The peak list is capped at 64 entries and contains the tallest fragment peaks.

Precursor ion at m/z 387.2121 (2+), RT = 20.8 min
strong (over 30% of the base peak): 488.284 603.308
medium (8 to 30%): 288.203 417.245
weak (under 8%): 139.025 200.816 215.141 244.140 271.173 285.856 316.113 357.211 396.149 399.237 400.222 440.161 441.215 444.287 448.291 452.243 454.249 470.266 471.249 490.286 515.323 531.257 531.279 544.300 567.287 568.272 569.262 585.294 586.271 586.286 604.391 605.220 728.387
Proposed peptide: GLDAEIR 0.99
Modified residues: none
Theoretical neutral mass: 772.4079 Da
Backbone bonds with an ion: 4 of 6
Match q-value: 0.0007
From protein: Cell shape-determining protein MreB (mreB, A0A0H3C7V4)
Protein positions: 301-307
Peak assignments: 288.203 (y2), 417.245 (y3), 488.284 (y4), 603.308 (y5), 271.173 (y2-17), 399.237 (y3-18), 400.222 (y3-17), 470.266 (y4-18), 471.249 (y4-17), 585.294 (y5-18), 586.286 (y5-17), 316.113 (internal DAE)

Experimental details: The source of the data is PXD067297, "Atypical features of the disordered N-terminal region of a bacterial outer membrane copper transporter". The analysed material came from Caulobacter vibrioides NA1000. Conditions of this sample: strain: NA1000; medium: PYE. Digest: trypsin. Acquired on timsTOF Pro.